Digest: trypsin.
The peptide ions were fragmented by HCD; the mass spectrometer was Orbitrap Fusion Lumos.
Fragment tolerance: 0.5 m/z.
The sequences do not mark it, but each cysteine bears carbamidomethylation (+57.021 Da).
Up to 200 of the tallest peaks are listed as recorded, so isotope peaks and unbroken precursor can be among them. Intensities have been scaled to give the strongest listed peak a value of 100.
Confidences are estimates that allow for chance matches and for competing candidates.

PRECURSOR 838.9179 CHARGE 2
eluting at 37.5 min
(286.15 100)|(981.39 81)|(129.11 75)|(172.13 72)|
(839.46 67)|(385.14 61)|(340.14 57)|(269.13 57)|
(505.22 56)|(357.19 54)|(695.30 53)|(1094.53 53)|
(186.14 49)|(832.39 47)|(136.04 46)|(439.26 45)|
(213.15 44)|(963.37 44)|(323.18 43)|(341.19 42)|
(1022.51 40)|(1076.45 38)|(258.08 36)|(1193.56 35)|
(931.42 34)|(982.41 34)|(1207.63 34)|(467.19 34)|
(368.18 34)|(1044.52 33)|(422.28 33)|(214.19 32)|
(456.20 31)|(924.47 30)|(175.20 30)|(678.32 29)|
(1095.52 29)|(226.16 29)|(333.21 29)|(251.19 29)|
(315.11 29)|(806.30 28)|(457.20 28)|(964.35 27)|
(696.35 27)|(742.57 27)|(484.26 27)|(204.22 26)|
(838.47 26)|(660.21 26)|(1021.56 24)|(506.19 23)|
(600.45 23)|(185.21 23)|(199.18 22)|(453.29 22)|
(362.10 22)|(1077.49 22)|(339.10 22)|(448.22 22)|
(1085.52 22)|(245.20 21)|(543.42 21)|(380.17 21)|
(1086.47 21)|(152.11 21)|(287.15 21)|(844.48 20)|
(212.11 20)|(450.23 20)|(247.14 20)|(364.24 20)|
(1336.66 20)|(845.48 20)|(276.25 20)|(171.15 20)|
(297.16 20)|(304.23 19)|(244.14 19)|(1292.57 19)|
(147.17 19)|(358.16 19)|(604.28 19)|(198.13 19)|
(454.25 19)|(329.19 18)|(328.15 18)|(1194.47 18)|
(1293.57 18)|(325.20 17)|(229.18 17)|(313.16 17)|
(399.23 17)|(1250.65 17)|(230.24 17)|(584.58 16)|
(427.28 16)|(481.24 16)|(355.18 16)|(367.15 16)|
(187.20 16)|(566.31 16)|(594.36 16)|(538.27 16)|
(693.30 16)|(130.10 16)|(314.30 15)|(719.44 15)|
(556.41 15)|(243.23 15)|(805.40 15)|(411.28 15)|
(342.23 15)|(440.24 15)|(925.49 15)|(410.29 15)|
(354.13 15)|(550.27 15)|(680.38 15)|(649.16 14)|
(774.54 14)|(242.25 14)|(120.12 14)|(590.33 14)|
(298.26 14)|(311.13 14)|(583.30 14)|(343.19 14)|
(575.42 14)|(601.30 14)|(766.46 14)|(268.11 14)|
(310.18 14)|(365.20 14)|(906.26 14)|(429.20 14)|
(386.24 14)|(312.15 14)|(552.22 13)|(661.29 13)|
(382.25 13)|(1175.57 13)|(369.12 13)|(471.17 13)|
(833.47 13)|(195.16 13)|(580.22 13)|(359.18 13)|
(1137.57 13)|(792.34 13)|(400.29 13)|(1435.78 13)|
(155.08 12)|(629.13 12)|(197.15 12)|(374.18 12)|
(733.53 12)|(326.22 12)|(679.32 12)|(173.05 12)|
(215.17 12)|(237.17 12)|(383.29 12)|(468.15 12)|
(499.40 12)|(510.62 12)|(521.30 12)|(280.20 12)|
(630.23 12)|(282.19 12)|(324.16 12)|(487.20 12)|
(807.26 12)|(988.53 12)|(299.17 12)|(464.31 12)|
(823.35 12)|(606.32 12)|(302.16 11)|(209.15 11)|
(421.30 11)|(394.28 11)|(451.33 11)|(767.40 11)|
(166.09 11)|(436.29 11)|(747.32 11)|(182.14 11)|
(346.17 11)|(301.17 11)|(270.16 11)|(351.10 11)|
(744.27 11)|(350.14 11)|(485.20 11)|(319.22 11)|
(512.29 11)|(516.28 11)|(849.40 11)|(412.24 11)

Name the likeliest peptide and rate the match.
GNNVVVLGTQW[Trp->Kynurenin]GDEGK
Confidence: high, 90%

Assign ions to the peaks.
{"147.17": "y1", "204.22": "y2", "333.21": "y3", "448.22": "y4", "505.22": "y5", "695.30": "y6", "823.35": "y7", "924.47": "y8", "981.39": "y9", "1094.53": "y10", "1193.56": "y11", "1292.57": "y12", "172.13": "b2", "286.15": "b3", "385.14": "b4", "484.26": "b5", "583.30": "b6", "129.11": "y1-H2O", "186.14": "y2-H2O", "487.20": "y5-H2O", "806.30": "y7-NH3", "155.08": "b2-NH3", "268.11": "b3-H2O", "269.13": "b3-NH3", "367.15": "b4-H2O", "368.18": "b4-NH3", "467.19": "b5-NH3", "566.31": "b6-NH3", "258.08": "a3", "357.19": "a4", "456.20": "a5", "678.32": "y6-NH3 or b7-H2O", "386.24": "b4 13C", "468.15": "b5-NH3 13C", "485.20": "b5 13C", "506.19": "y5 13C", "807.26": "y7-NH3 13C", "925.49": "y8 13C", "982.41": "y9 13C", "1095.52": "y10 13C", "1194.47": "y11 13C", "1293.57": "y12 13C"}

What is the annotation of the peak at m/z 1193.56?
Peak at m/z 1193.56, assigned y11: the last 11 residues (VLGTQWGDEGK), charge 1+.